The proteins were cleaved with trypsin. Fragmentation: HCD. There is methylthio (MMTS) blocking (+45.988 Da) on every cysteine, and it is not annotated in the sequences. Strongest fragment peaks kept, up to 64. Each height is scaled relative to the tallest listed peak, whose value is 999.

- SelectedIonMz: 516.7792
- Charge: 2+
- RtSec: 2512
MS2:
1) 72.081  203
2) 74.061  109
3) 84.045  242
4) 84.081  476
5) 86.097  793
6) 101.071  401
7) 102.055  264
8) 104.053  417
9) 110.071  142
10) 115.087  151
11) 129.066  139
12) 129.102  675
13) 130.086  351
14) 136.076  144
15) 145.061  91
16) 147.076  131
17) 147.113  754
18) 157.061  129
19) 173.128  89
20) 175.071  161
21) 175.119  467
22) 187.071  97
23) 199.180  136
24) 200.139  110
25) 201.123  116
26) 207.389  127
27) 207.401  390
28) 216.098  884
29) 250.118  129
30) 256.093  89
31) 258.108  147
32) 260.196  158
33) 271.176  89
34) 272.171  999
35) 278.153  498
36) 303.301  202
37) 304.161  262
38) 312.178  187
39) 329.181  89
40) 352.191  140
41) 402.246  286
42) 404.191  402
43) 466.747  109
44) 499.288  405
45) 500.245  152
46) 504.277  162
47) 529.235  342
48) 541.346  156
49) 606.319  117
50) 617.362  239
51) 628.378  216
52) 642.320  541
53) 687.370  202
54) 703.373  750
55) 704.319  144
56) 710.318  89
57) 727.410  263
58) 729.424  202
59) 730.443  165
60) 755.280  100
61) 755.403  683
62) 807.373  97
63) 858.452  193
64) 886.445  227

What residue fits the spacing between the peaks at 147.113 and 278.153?
The match is methionine (M): gap 131.040, residue mass 131.040.

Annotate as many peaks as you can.
y1 = 147.11; y2 = 278.15; b4 = 529.24; b5 = 642.32; b6 = 755.40; b7 = 886.45; y1-H2O = 129.10; y1-NH3 = 130.09; a6 = 727.41; a7 = 858.45; imm E-H2O = 84.05; imm K-NH3 = 84.08; imm L/I = 86.10; imm Q = 101.07; imm E = 102.06; imm M = 104.05

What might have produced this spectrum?
RQEDLIMK (probable, 95%)

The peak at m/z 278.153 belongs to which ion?
m/z 278.153 is due to y2, that is, the last 2 residues (MK), charge 1+.